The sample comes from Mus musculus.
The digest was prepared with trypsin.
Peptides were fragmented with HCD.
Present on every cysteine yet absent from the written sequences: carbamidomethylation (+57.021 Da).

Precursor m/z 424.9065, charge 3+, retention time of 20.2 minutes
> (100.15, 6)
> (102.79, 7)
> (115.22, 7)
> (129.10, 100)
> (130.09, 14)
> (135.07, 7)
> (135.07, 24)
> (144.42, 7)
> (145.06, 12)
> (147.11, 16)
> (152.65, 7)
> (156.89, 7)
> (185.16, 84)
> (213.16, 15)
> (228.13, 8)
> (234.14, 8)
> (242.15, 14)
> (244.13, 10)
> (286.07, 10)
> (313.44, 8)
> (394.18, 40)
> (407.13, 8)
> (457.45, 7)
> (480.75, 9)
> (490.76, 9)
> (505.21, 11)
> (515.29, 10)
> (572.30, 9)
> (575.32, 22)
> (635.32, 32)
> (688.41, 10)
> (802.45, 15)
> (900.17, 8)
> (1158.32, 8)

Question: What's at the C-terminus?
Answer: K, that is, lysine.

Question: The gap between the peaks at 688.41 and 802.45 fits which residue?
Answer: The residue mass of asparagine (N) is 114.04, which matches the gap of 114.04.

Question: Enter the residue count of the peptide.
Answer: Residues: 12.

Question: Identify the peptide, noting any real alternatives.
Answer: SGVVQNIGQRSK
Conf.: high

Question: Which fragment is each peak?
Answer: y1-H2O = 129.10 | y1-NH3 = 130.09 | b2 = 145.06 | y1 = 147.11 | y2 = 234.14 | b3 = 244.13 | y9^2 = 515.29 | y5 = 575.32 | y6 = 688.41 | y7 = 802.45

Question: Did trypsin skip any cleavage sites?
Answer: 1, located after R10.

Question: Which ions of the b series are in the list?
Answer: b2 and b3.

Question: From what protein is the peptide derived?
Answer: Small ribosomal subunit protein uS5m (Mrps5, Q99N87), residues 153 to 164.

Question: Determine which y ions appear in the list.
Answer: y1, y2, y5, y6, y7 and y9.